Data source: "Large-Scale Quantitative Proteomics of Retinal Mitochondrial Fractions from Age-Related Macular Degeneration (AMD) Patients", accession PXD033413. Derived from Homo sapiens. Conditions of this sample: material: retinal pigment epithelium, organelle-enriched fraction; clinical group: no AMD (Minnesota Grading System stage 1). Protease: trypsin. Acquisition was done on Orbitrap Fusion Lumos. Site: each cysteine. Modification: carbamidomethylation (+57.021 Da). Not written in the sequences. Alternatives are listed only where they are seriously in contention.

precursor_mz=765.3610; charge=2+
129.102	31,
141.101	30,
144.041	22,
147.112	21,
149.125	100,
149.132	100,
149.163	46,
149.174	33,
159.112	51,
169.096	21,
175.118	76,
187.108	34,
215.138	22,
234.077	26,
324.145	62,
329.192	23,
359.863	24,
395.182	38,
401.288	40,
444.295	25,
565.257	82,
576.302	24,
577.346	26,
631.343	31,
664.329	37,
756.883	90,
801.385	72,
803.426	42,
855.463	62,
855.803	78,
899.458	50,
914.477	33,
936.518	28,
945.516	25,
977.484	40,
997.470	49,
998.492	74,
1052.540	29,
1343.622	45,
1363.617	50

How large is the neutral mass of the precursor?
Taking the proton mass 1.00728 off the m/z and then multiplying by 2 gives 1528.707 Da.

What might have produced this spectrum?
SVANDELHVMMQR
Posterior probability: 0.99

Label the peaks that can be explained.
565.257 y4, 175.118 y1, 801.385 y6, 159.112 a2, 1343.622 y11, 664.329 y5, 187.108 b2, 914.477 y7, 169.096 b2-H2O

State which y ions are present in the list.
y1, y4, y5, y6, y7 and y11.